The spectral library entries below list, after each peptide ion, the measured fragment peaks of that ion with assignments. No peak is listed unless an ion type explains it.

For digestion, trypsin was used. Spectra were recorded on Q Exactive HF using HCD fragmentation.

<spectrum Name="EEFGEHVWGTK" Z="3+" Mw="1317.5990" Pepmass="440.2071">
<mz_values>102.055 110.072 120.081 129.102 130.086 141.066 147.113 159.077 159.092 177.103 187.072 205.097 209.140 230.150 231.098 237.135 241.082 248.161 249.098 267.109 287.172 305.182 306.120 324.130 364.198 419.714 423.197 428.721 448.226 457.230 471.200 473.250 491.261 530.765 590.330 727.389 913.455</mz_values>
<intensity_values>8 16 100 17 15 4 17 4 5 3 3 4 3 2 8 4 9 5 4 3 2 12 5 10 23 4 4 3 4 31 3 2 22 13 11 10 5</intensity_values>
<ann>"a1" "imm H" "imm F" "y1-H2O" "y1-NH3" "int. GT-H2O" "y1" "int. GT" "imm W" "int. FG-CO" "int. GE" "int. FG" "int. HV-CO" "y2-H2O" "a2" "int. HV" "b2-H2O" "y2" "int. EH-H2O" "int. EH" "y3-H2O" "y3" "int. GEH-H2O" "int. GEH" "y6²⁺" "y7-H2O²⁺" "int. GEHV" "y7²⁺" "y8-H2O²⁺" "y8²⁺" "int. FGEH" "y4-H2O" "y4" "y9²⁺" "y5" "y6" "y8"</ann>
</spectrum>
ID confidence: confident, 99%

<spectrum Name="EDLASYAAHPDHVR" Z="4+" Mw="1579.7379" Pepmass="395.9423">
<mz_values>102.055 110.072 131.081 136.076 158.092 159.076 175.119 181.108 201.123 207.113 209.103 217.081 223.108 227.066 229.119 235.107 245.077 251.102 254.134 280.140 304.128 312.166 322.140 340.150 358.160 371.690 380.696 411.245 416.214 443.203 451.732 526.274 533.264 567.775 576.781 606.300 623.325 760.381 831.423 902.455</mz_values>
<intensity_values>7 59 13 67 4 3 13 7 18 56 22 4 44 8 5 7 7 5 3 18 4 11 6 8 3 6 24 28 9 5 36 7 13 3 16 5 100 14 9 4</intensity_values>
<ann>"a1" "imm H" "int. AS-CO" "imm Y" "y1-NH3" "int. AS" "y1" "int. AH-CO" "int. DL-CO" "int. YA-CO" "int. AH" "a2" "int. SY-CO" "b2-H2O" "int. DL" "int. YA" "b2" "int. SY" "y6³⁺" "int. AAH" "int. ASY-H2O" "y5²⁺" "int. ASY" "b3-H2O" "b3" "y6-H2O²⁺" "y6²⁺" "y3" "y7²⁺" "int. YAAH" "y8²⁺" "y4" "y9²⁺" "y10-H2O²⁺" "y10²⁺" "y5-NH3" "y5" "y6" "y7" "y8"</ann>
</spectrum>
ID confidence: confident, 99%

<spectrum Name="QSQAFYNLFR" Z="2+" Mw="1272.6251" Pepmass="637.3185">
<mz_values>101.071 120.080 136.075 158.092 175.118 188.102 198.086 199.070 216.097 278.111 305.159 322.186 326.144 327.128 344.155 391.195 397.181 398.164 425.180 435.269 532.286 544.250 549.312 628.311 695.347 712.374 859.441 930.478 1041.511 1058.536 1145.567</mz_values>
<intensity_values>31 52 29 5 46 17 47 13 19 7 11 20 16 68 7 5 13 35 6 14 6 5 41 48 7 93 93 100 15 56 25</intensity_values>
<ann>"a1" "imm F" "imm Y" "y1-NH3" "y1" "a2" "b2-H2O" "b2-NH3" "b2" "int. YN" "y2-NH3" "y2" "b3-H2O" "b3-NH3" "b3" "int. YNL" "b4-H2O" "b4-NH3" "int. FYN" "y3" "y4-NH3" "b5-H2O" "y4" "precursor-H2O²⁺" "y5-NH3" "y5" "y6" "y7" "y8-NH3" "y8" "y9"</ann>
</spectrum>
ID confidence: confident, 99%

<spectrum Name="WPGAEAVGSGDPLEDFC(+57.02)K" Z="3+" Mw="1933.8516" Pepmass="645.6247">
<mz_values>102.055 120.080 129.102 130.086 147.112 159.091 226.117 260.086 307.141 317.107 355.159 426.196 454.208 454.710 525.264 541.236 569.235 584.278 612.273 680.269 683.347 698.278 711.342 768.363 811.361 908.414 1027.439</mz_values>
<intensity_values>63 16 87 33 44 21 17 41 45 25 38 26 37 91 25 17 44 15 42 18 16 93 33 20 70 100 70</intensity_values>
<ann>"imm E" "imm F" "y1-H2O" "y1-NH3" "y1" "imm W" "int. PGA" "int. SGD" "y2" "int. GSGD" "int. PGAE" "int. PGAEA" "y3" "y7²⁺" "int. PGAEAV" "b5" "y4" "a6" "b6" "y5-H2O" "a7" "y5" "b7" "b8" "y6" "y7" "b11"</ann>
</spectrum>
ID confidence: confident, 99%

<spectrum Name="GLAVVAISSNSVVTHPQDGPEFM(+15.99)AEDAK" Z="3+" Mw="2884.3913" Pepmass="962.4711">
<mz_values>110.071 120.081 129.102 130.086 143.117 147.112 171.112 201.122 218.149 242.149 270.180 313.221 333.175 341.216 412.289 440.285 483.327 511.322 533.253 624.408 827.365 894.401 894.897 943.928 1046.474 1055.987 1087.976 1099.500 1110.473 1131.494 1156.041 1188.039 1191.555 1223.555 1241.088 1273.083 1386.610 1450.601 1587.664</mz_values>
<intensity_values>9 7 11 6 46 23 29 7 26 100 16 28 8 65 11 14 9 26 9 6 6 8 10 7 16 8 14 17 20 45 11 30 19 33 8 14 23 33 9</intensity_values>
<ann>"imm H" "imm F" "y1-H2O" "y1-NH3" "a2" "y1" "b2" "y2-NH3" "y2" "b3" "int. AVV" "a4" "y3" "b4" "a5" "b5" "a6" "b6" "y5" "b7" "y7" "y16²⁺" "y16²⁺+i" "y17²⁺" "y10-CH4SO" "y20-CH4SO²⁺" "y20²⁺" "y21-CH4SO²⁺" "y10" "y21²⁺" "y22-CH4SO²⁺" "y22²⁺" "y23-CH4SO²⁺" "y23²⁺" "y24-CH4SO²⁺" "y24²⁺" "y13-CH4SO" "y13" "y14"</ann>
</spectrum>
ID confidence: confident, 99%